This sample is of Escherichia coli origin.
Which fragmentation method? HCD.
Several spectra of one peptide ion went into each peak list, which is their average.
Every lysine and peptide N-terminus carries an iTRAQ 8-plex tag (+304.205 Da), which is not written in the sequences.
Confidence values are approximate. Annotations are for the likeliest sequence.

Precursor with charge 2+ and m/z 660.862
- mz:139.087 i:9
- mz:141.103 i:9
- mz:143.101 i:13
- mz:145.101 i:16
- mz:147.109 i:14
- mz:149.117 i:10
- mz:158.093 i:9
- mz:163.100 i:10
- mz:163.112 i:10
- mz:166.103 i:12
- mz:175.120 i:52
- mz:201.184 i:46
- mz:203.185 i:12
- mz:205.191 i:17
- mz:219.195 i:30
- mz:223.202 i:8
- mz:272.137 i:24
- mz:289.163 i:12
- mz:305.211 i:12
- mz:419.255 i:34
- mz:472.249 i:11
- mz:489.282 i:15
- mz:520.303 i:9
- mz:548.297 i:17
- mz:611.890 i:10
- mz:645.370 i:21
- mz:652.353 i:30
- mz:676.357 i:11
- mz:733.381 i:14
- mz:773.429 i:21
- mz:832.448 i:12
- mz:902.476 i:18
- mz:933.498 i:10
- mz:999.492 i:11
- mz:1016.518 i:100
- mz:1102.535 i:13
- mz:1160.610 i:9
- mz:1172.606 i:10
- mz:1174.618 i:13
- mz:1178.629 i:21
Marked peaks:
* 175.12 = y1
* 289.16 = y2
* 489.28 = y4
* 645.37 = y6
* 773.43 = y7
* 902.48 = y8
* 419.26 = b1
* 548.30 = b2
* 676.36 = b3
* 733.38 = b4
* 832.45 = b5
* 933.50 = b6
* 158.09 = y1-17
* 272.14 = y2-17
* 472.25 = y4-17
* 520.30 = a2
* 652.35 = prec-17^2+
* 305.21 = cleaved tag
Call: NEQGVTVNR
Estimated probability: 99%
Molecular formula: C47[13C]7H93N18[15N]O19; Explained intensity: 45%; Bond coverage: 8 of 8; Protein match: Formate dehydrogenase, nitrate-inducible, major subunit (fdnG, P24183); Protein positions: 149-157; Taxon: Escherichia coli; Residues the ladder does not order: none